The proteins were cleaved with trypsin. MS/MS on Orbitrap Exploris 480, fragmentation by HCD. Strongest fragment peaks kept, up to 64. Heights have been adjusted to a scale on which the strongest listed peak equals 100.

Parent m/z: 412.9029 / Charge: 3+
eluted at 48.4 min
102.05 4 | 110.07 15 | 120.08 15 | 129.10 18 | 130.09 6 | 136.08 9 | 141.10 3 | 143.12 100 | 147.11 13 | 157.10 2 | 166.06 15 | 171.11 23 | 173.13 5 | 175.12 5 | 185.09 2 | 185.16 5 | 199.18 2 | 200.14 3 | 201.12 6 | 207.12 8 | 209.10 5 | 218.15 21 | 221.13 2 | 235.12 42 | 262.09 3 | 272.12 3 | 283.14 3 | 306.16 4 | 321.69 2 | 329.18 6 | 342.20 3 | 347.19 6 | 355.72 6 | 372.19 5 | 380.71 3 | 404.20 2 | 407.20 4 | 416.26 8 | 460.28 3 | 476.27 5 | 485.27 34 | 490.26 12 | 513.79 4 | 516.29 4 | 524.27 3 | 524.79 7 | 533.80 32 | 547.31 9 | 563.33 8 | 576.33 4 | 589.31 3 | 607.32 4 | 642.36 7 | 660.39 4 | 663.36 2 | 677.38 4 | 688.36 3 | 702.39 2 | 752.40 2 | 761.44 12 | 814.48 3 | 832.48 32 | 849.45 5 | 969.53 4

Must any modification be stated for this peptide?
No, nothing to report.

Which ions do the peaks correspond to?
- 102.05: immonium E
- 110.07: immonium H
- 129.10: y1-H2O
- 130.09: y1-NH3
- 143.12: a2
- 147.11: y1
- 171.11: b2
- 200.14: y2-H2O
- 201.12: y2-NH3
- 207.12: internal PH-CO
- 209.10: internal HA
- 218.15: y2
- 235.12: internal PH
- 306.16: internal PHA
- 329.18: y3-H2O
- 347.19: y3
- 407.20: internal PHAT
- 460.28: y4
- 476.27: b5
- 485.27: y9^2
- 524.79: y10-H2O^2
- 533.80: y10^2
- 547.31: y5
- 607.32: internal PHATLS
- 660.39: y6
- 761.44: y7
- 832.48: y8
- 969.53: y9

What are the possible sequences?
* AVPHATLSIEAK, 0.99

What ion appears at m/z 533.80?
Ion: y10^2. m/z: 533.80. Corresponds to the last 10 residues (PHATLSIEAK), charge 2+.